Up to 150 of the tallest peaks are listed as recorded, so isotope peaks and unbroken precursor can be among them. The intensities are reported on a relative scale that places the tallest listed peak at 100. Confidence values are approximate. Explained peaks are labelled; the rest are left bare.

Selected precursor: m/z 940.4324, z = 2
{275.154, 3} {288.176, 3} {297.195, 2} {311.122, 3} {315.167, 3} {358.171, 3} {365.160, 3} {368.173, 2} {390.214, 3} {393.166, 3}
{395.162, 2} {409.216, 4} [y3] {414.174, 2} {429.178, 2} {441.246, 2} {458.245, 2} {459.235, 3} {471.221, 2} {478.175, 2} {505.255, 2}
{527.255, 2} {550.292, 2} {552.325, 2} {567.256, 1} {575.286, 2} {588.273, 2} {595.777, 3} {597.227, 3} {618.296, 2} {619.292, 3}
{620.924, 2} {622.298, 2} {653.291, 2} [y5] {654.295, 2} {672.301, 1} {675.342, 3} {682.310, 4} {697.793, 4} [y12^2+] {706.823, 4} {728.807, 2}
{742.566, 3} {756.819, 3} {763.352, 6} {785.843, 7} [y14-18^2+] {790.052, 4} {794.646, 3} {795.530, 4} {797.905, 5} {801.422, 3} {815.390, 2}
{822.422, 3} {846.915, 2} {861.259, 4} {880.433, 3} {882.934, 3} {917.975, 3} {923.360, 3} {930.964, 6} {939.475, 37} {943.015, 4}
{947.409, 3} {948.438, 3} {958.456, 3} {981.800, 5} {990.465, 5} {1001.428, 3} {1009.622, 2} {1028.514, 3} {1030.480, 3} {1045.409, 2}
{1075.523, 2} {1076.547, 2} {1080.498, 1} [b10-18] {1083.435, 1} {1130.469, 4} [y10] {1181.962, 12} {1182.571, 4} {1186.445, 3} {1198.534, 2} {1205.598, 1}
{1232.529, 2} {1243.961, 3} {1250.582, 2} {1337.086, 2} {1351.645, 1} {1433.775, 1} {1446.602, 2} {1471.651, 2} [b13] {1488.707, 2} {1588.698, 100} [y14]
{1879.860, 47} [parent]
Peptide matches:
1. KYPPYTGFGSEEDSFR [probable, 90%]
Chemical formula: C86H118N20O28
Monoisotopic mass: 1878.8424 Da
Precursor error: +4.1 ppm
Species: Mus musculus
Neutral mass: 1878.850 Da
Order not fixed by the main ion series: K1-Y2, Y5-T6, G7-E11, E12-D13, S14-R16

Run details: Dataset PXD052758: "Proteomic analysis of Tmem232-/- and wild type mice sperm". The analysed material came from Mus musculus. Recorded for this sample: material: sperm from caudal epididymis; time: 8 weeks old; multiplexed genotypes: Tmem232 knockout and wild type. The digest was prepared with trypsin. Spectra were acquired on timsTOF Pro. Processing: isotope clusters collapsed and converted to charge 1; other peaks left as measured.